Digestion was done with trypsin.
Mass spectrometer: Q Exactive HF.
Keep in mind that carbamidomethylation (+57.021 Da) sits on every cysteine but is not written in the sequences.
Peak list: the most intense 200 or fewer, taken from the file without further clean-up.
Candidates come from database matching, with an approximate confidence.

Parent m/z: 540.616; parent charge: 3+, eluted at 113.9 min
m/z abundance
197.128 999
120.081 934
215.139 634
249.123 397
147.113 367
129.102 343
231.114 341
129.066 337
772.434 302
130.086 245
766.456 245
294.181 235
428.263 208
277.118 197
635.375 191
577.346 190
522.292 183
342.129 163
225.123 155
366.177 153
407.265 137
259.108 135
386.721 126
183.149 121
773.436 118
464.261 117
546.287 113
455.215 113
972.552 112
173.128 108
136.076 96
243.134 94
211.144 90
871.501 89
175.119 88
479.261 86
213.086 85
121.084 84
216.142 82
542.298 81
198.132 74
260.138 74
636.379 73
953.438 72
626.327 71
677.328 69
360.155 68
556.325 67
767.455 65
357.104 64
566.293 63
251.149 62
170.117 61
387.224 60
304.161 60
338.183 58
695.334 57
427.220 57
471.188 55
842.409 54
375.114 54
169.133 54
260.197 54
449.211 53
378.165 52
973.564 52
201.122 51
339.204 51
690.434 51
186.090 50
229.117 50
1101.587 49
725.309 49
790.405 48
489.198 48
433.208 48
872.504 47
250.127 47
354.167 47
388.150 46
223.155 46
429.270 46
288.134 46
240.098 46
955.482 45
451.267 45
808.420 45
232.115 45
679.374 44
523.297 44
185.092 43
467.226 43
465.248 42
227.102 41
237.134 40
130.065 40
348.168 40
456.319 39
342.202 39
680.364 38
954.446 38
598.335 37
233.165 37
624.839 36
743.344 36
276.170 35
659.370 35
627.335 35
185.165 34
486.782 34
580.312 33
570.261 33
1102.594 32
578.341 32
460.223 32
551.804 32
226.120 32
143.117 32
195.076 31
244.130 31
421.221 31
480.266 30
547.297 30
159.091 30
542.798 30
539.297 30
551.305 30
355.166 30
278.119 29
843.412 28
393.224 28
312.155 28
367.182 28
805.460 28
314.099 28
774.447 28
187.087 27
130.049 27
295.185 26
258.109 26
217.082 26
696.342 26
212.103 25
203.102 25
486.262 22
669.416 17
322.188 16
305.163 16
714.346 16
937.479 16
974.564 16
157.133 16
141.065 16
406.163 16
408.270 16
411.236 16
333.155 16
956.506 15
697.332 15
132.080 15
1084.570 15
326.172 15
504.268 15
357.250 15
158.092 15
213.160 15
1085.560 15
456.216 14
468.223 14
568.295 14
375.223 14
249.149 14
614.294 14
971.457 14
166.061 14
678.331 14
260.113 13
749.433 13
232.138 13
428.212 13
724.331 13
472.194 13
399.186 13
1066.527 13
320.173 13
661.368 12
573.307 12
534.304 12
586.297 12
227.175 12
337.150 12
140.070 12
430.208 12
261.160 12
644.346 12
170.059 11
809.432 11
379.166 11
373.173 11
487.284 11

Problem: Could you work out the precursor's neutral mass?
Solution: 1618.826 Da, found by subtracting 1.00728 from the m/z and multiplying the difference by 3.

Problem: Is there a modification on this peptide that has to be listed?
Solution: No, nothing to report.

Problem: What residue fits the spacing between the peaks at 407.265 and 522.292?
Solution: Gap 115.027: aspartate (D), residue mass 115.027.

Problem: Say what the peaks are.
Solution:
ion	m/z
Imm-F	120.081
a2	215.139
y1	147.113
y1-H2O	129.102
y6	772.434
y1-NH3	130.086
y2	294.181
y5	635.375
y4	522.292
b2-H2O	225.123
HID internal	366.177
y3	407.265
y6^2	386.721
y6 iso1	773.436
y8	972.552
b2	243.134
y7	871.501
HIDL internal	479.261
Imm-F iso1	121.084
a2 iso1	216.142
y9-H2O^2	542.298
y5 iso1	636.379
FET-H2O internal	360.155
y6^2 iso1	387.224
TVH internal	338.183
FET internal	378.165
y9	1101.587
y7 iso1	872.504
b3-H2O	354.167
EFE-H2O internal	388.150
TVHI internal	451.267
y4 iso1	523.297
ETVH internal	467.226
VHID internal	465.248
IDL internal	342.202
y10^2	624.839
y2-H2O	276.170
y8^2	486.782
y9 iso1	1102.594
y9^2 iso1	551.804
HIDL internal iso1	480.266
y9-H2O^2 iso1	542.798
y9^2	551.305
HID internal iso1	367.182
y6 iso2	774.447
y2 iso1	295.185
EFE internal	406.163
y3 iso1	408.270
y9-NH3	1084.570
TVH-H2O internal	320.173
FET internal iso1	379.166
y8^2 iso1	487.284

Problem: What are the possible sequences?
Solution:
#1 EIEFETVHIDLFK, 99%

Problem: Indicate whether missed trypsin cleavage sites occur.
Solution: No site was missed.

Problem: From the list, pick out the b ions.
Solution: b2.

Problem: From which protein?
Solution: glutathione transferase (GSTF13, I1N104), residues 24 to 36; number of other genes with the same peptide: 1.

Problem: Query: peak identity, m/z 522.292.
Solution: That peak, m/z 522.292, is y4: the last 4 residues (DLFK), charge 1+.